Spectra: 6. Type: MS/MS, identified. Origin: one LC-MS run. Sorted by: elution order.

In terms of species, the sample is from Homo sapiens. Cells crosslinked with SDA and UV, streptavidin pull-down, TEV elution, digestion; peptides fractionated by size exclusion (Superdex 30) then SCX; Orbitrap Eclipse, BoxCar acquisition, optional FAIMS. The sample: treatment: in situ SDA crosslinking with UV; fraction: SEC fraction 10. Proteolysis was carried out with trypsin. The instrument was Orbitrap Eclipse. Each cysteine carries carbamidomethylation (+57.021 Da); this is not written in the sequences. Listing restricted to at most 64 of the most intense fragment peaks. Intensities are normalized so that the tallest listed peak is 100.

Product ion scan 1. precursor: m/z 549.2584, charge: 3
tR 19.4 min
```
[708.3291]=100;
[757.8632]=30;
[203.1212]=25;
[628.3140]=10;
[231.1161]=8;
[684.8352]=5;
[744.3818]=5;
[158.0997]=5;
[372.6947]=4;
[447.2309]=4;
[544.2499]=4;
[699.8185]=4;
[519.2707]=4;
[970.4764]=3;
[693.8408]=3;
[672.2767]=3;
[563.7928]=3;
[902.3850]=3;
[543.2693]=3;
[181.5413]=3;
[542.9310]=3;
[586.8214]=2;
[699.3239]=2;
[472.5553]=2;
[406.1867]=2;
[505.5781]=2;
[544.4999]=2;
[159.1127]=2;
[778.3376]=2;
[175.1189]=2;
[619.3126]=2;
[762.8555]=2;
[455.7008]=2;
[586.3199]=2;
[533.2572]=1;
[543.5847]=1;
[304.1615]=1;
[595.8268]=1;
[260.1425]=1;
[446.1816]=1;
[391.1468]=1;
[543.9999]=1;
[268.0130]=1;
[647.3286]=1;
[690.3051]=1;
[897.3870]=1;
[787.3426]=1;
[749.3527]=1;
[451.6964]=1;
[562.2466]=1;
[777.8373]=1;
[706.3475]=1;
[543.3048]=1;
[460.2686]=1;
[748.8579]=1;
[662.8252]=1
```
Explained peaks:
y1: 175.1189
y3: 406.1867
y4: 519.2707
y4 2+: 260.1425
y5: 647.3286
y6: 744.3818
y6 2+: 372.6947
y8: 970.4764
y9 2+: 563.7928
y10 2+: 628.3140
y11 2+: 708.3291
y11 3+: 472.5553
y12 2+: 757.8632
y12 3+: 505.5781
b2: 231.1161
b3: 391.1468
b7: 902.3850
b7 2+: 451.6964
y10-H2O 2+: 619.3126
y11-H2O 2+: 699.3239
y11-NH3 2+: 699.8185
y12-H2O 2+: 748.8579
y12-NH3 2+: 749.3527
a2: 203.1212
parent-NH3 3+: 543.5847
int CER: 446.1816
Suggested sequence: MVCERPEPQLCAR
ID confidence: near certain, 99%

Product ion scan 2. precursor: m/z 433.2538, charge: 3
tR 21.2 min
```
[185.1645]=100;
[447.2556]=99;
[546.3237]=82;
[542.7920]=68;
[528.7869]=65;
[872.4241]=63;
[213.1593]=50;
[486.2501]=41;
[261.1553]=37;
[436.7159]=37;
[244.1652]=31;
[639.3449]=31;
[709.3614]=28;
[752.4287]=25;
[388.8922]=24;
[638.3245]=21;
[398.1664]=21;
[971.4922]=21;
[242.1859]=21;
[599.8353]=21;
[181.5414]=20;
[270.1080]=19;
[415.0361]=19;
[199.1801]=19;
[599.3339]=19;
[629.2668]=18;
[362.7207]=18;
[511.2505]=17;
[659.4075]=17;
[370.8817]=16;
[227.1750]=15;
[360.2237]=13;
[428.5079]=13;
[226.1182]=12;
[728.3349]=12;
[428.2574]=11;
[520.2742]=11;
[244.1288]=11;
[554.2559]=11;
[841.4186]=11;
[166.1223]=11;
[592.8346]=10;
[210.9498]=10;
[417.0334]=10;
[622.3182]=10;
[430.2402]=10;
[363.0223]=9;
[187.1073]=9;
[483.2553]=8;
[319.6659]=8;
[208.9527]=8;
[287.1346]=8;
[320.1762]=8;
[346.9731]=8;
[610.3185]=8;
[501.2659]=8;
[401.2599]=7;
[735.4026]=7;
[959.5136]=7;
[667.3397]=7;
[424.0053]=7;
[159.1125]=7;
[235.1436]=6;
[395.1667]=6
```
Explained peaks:
y2: 261.1553
y3: 360.2237
y4: 447.2556
y5: 546.3237
y6: 659.4075
y9: 959.5136
y10 2+: 528.7869
y11 2+: 592.8346
b2: 242.1859
b6: 639.3449
b6 2+: 320.1762
b7: 752.4287
y2-NH3: 244.1288
y10-NH3 2+: 520.2742
b6-NH3: 622.3182
b7-NH3: 735.4026
int PGD: 270.1080
int PGDQ: 398.1664
int PGDQL: 511.2505
int PGDQLV: 610.3185
Suggested sequence: LKPGDQLVSVNK
ID confidence: near certain, 99%

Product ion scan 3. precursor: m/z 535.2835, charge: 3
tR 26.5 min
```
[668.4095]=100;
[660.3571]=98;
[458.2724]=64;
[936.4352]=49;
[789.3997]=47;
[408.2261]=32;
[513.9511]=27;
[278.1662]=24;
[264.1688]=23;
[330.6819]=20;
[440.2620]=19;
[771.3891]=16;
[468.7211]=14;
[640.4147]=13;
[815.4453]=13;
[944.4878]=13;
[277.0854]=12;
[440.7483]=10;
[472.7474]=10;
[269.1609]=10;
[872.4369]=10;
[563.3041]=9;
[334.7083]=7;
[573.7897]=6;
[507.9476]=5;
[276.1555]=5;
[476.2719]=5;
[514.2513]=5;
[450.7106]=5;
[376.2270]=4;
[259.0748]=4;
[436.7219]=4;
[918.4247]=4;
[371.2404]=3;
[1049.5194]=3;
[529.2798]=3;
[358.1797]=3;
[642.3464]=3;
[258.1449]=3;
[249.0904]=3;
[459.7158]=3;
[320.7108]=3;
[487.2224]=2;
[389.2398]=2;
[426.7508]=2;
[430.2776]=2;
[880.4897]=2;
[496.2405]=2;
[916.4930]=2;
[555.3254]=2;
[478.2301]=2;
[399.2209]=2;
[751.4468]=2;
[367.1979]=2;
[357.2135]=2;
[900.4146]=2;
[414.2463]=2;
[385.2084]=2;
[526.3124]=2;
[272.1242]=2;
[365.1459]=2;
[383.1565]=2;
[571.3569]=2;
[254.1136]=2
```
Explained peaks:
y2: 276.1555
y3: 389.2398
y4: 476.2719
y5: 563.3041
y6: 660.3571
y6 2+: 330.6819
y7: 789.3997
y8: 936.4352
y8 2+: 468.7211
y9: 1049.5194
y10 2+: 573.7897
b3: 371.2404
b4: 458.2724
b5: 555.3254
b5 2+: 278.1662
b6: 668.4095
b6 2+: 334.7083
b7: 815.4453
b7 2+: 408.2261
b8: 944.4878
b8 2+: 472.7474
y2-H2O: 258.1449
y6-H2O: 642.3464
y7-H2O: 771.3891
y8-CH4SO: 872.4369
y8-H2O: 918.4247
y8-CH4SO 2+: 436.7219
y8-H2O 2+: 459.7158
b4-H2O: 440.2620
b5-H2O 2+: 269.1609
b7-CH4SO: 751.4468
b7-H2O 2+: 399.2209
b8-CH4SO: 880.4897
a4: 430.2776
a6: 640.4147
a8: 916.4930
parent-CH4SO 3+: 513.9511
parent-H2O 3+: 529.2798
int M[Oxidation]E-CO: 249.0904
int PSS-H2O: 254.1136
int M[Oxidation]E-H2O: 259.0748
int PSS: 272.1242
int M[Oxidation]E: 277.0854
int PLM[Oxidation]: 358.1797
int PSSI: 385.2084
int PLM[Oxidation]E: 487.2224
int PSSIE: 514.2513
Suggested sequence: RITSPLM[Oxidation]EPSSIEK
ID confidence: near certain, 99%

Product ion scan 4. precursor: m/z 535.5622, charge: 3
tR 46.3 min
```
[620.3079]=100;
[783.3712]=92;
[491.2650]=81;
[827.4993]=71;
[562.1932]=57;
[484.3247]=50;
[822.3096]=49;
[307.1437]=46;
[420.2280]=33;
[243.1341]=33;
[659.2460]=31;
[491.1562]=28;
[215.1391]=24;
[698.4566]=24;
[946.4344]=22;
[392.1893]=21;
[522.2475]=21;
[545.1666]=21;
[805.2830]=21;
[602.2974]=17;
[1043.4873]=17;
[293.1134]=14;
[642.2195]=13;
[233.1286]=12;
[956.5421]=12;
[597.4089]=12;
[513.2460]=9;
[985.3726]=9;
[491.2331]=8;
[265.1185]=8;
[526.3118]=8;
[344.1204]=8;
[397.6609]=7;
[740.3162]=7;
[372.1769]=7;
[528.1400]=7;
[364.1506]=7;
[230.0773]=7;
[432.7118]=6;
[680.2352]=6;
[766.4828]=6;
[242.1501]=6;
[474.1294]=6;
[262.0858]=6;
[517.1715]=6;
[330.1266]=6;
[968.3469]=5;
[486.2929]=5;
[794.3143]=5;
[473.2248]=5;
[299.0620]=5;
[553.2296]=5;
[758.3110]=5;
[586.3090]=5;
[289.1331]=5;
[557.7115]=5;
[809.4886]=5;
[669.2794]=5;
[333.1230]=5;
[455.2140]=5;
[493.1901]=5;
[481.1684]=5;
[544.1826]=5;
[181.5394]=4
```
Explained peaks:
y2: 307.1437
y3: 420.2280
y4: 491.2650
y5: 620.3079
y6: 783.3712
y6 2+: 392.1893
y7: 946.4344
y8: 1043.4873
y8 2+: 522.2475
b2: 230.0773
b3: 344.1204
b4: 491.1562
b5: 562.1932
b6: 659.2460
b7: 822.3096
b8: 985.3726
y2-H2O: 289.1331
y5-H2O: 602.2974
y8-H2O 2+: 513.2460
b4-NH3: 474.1294
b5-H2O: 544.1826
b5-NH3: 545.1666
b6-NH3: 642.2195
b7-CH4SO: 758.3110
b7-NH3: 805.2830
b8-NH3: 968.3469
a7: 794.3143
int NM[Oxidation]: 262.0858
int YE-CO: 265.1185
int YE: 293.1134
int NM[Oxidation]A: 333.1230
int YEA: 364.1506
int PYYE: 553.2296
Suggested sequence: DNNM[Oxidation]APYYEALCK
ID confidence: near certain, 99%

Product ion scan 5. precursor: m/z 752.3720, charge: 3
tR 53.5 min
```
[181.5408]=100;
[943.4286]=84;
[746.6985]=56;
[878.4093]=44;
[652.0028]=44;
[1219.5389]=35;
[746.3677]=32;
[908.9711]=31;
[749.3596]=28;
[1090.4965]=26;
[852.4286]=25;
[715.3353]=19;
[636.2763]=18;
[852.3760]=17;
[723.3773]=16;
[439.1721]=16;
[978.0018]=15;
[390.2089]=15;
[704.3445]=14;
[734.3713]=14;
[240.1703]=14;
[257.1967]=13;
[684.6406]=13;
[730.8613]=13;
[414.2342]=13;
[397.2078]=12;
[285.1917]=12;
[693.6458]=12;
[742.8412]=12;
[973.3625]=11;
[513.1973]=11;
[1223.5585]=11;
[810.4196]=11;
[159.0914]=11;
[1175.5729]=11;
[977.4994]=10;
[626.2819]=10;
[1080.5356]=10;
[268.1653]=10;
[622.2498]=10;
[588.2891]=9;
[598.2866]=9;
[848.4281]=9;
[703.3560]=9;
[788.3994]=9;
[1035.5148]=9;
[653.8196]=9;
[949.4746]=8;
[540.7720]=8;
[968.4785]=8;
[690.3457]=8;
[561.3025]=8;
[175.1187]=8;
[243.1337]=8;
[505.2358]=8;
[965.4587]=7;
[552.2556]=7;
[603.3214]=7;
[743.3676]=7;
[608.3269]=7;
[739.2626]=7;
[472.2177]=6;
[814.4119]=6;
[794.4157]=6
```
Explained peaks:
y1: 175.1187
y3: 390.2089
y4: 505.2358
y5: 636.2763
y6: 749.3596
y7: 848.4281
y8: 949.4746
y10: 1175.5729
y10 2+: 588.2891
y13 2+: 788.3994
y14 2+: 852.4286
y15 2+: 908.9711
y16 2+: 977.4994
y16 3+: 652.0028
y17 3+: 690.3457
b3: 439.1721
b4: 552.2556
b8: 1080.5356
b8 2+: 540.7720
b10 2+: 653.8196
b11 2+: 704.3445
b13 2+: 810.4196
parent-H2O 3+: 746.3677
parent-NH3 3+: 746.6985
immonium W: 159.0914
y16 2+ 13C: 978.0018
Suggested sequence: WDHLQRPFPETVLMDQSR
ID confidence: near certain, 99%

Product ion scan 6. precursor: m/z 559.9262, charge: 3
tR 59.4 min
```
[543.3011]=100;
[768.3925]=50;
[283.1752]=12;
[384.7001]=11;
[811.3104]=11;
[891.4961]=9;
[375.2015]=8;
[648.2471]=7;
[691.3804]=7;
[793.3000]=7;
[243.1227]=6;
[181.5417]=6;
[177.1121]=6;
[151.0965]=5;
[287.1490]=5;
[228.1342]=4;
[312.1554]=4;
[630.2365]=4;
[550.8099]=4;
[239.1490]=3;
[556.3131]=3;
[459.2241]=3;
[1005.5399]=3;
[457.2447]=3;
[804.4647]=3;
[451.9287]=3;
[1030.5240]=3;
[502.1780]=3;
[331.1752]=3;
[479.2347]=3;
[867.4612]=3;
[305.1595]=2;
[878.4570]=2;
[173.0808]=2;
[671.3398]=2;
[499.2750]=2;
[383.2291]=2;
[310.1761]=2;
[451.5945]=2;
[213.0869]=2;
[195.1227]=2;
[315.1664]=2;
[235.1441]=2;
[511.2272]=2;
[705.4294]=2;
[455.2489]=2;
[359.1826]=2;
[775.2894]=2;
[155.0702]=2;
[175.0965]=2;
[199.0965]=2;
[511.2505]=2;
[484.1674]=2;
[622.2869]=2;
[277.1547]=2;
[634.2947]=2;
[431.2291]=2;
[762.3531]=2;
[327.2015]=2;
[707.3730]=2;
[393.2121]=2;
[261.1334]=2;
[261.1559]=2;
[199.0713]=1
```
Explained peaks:
y2: 310.1761
y3: 457.2447
y4: 556.3131
y5: 671.3398
y6: 768.3925
y6 2+: 384.7001
y7: 867.4612
y8: 1030.5240
b6: 648.2471
b7: 811.3104
b2-H2O: 199.0713
b5-H2O: 502.1780
b6-H2O: 630.2365
b7-H2O: 793.3000
int VPD: 312.1554
int PDVF: 459.2241
int PDVFY: 622.2869
Suggested sequence: ESSSEQYVPDVFYK
ID confidence: near certain, 99%